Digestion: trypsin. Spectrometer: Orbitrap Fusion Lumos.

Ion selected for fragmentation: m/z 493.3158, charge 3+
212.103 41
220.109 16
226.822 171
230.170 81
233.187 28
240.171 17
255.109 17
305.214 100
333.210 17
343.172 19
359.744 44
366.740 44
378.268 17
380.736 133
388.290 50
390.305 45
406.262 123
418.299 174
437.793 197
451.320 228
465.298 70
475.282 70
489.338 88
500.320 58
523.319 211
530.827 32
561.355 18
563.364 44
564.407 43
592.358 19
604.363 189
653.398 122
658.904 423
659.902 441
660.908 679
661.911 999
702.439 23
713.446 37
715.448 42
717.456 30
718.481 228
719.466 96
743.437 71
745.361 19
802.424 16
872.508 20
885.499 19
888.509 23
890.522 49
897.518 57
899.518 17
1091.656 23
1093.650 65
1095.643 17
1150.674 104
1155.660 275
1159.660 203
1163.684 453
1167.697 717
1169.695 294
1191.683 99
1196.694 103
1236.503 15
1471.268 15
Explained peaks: 305.21 is intact tag, 359.74 is y4++, 380.74 is b4++, 390.31 is a1, 418.30 is b1, 437.79 is y5++, 451.32 is y1, 489.34 is b2, 530.83 is y7++, 564.41 is y2, 604.36 is b3, 718.48 is y4, 743.44 is b4-NH3, 897.52 is b6-NH3
Possible peptides:
* (+304.21)-LADRPGIK(+304.21) (prob. 0.99)
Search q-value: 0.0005
Residues the ladder does not order: P5-G6